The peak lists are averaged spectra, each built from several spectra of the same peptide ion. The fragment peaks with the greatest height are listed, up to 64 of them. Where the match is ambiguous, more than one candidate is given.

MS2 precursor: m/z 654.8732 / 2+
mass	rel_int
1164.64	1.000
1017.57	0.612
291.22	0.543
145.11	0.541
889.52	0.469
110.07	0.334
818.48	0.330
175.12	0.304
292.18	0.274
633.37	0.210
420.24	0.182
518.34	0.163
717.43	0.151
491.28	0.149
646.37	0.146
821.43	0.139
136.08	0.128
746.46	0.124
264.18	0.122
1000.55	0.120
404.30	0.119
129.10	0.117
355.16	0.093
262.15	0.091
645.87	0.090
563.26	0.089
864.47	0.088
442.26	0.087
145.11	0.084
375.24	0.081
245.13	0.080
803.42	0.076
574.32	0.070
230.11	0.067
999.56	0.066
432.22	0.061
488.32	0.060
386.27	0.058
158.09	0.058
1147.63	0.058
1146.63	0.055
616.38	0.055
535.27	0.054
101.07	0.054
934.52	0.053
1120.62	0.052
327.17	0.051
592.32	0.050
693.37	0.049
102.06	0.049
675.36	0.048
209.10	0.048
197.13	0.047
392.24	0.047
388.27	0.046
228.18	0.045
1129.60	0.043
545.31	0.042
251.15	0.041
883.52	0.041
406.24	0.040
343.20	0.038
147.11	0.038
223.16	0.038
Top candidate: [iTRAQ4plex]-FQATTQIISR, probability 99%
Molecular formula: C55[13C]3H97N16[15N]O17 | Calculated mass: 1307.7319 Da | Explained intensity: 54% | Bonds covered: 9 of 9 | Stretches of unproven order: none
Peak annotations:
1017.57	y9
145.11	whole tag
889.52	y8
818.48	y7
175.12	y1
292.18	b1
420.24	b2
717.43	y6
491.28	b3
646.37	p-NH3++
821.43	b6
264.18	a1
1000.55	y9-NH3
262.15	y2
645.87	p-H2O++
442.26	internal-QIIS
375.24	y3
245.13	y2-NH3
803.42	b6-H2O
574.32	b4-H2O
230.11	internal-TQ
999.56	y9-H2O
488.32	y4
158.09	y1-NH3
616.38	y5
101.07	Q immonium
934.52	b7
592.32	b4
693.37	b5
675.36	b5-H2O
392.24	a2
343.20	internal-TQI

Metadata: The sample originates from Plasmodium falciparum. Fragmentation technique: HCD.